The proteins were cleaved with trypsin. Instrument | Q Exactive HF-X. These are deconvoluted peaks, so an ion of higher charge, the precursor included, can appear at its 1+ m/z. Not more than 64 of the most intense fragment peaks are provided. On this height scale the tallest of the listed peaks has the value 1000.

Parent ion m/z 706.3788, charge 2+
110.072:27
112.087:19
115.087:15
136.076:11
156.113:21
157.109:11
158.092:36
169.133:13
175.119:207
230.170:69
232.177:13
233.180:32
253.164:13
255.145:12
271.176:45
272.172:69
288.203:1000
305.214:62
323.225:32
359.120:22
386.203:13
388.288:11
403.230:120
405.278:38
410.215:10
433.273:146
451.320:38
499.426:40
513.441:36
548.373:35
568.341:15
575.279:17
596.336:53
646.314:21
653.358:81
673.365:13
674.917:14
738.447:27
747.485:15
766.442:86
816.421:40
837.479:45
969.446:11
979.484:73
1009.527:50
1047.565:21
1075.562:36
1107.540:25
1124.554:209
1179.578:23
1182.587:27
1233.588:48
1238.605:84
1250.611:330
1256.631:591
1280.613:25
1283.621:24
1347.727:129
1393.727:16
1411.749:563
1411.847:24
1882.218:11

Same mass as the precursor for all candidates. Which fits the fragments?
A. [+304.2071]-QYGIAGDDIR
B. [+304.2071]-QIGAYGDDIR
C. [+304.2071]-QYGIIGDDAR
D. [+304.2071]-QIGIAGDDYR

Selected: A, [+304.2071]-QYGIAGDDIR. b and y ions matched in the spectrum: 14 for A, 9 for B, 8 for C and 3 for D.

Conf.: very strong, 99%
Peak labels: y_2 = 288.203 | parent = 1411.749 | b_8 = 1124.554 | y_1 = 175.119 | b_1 = 433.273 | y_3 = 403.230 | b_4 = 766.442 | b_3 = 653.358 | y_9 = 979.484 | whole tag = 305.214 | b_2 = 596.336 | b_7 = 1009.527 | y_2-17 = 271.176 | b_5 = 837.479 | y_8 = 816.421 | a_1 = 405.278 | y_1-17 = 158.092 | a_4 = 738.447 | int AGDD = 359.120 | y_6 = 646.314 | imm(R-17) = 112.087 | y_5 = 575.279 | a_2 = 568.341 | y_3-17 = 386.203 | imm(Y) = 136.076 | y_1-18 = 157.109